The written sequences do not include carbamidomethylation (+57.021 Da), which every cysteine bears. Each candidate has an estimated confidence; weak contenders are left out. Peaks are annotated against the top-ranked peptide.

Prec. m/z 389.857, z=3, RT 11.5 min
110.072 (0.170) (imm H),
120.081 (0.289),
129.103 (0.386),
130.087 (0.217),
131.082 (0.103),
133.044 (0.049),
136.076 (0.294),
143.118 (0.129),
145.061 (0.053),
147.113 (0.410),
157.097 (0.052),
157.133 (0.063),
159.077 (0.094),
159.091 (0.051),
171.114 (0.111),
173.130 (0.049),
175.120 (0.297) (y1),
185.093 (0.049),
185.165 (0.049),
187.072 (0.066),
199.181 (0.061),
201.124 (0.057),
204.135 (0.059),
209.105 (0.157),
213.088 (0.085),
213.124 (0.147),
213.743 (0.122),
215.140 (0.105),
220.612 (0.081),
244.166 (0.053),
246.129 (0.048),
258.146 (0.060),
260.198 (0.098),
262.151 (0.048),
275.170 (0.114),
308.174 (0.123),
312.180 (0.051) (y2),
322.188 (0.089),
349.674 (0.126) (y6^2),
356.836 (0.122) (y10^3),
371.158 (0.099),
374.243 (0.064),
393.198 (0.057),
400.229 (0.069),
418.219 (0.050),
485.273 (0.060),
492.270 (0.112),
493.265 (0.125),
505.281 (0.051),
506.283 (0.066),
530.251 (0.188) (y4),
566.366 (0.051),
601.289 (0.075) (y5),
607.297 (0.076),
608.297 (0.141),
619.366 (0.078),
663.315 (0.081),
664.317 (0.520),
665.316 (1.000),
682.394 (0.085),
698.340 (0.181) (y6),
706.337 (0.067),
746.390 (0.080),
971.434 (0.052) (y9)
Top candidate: VPDASPASMHR
Confidence: strong
Mods: none
Calculated mass: 1166.5502 Da
Intensity explained: 15%
Backbone bonds with an ion: 7 of 10
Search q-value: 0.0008
Protein match: Acid sphingomyelinase-like phosphodiesterase (smpdl3b, A0A8M1P530)
Further peaks fit a co-eluting peptide: IAHVPM[+15.9949]QVGAK [z=3] - y1 147.113, y3 275.170, b3 322.188, y4 374.243, y7 746.390

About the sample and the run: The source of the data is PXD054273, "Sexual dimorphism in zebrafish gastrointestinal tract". Source species: Danio rerio. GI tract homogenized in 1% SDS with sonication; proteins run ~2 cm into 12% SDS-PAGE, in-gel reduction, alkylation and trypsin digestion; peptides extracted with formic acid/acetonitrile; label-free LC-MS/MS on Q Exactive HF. Digestion enzyme: trypsin. These are HCD spectra acquired on Q Exactive HF.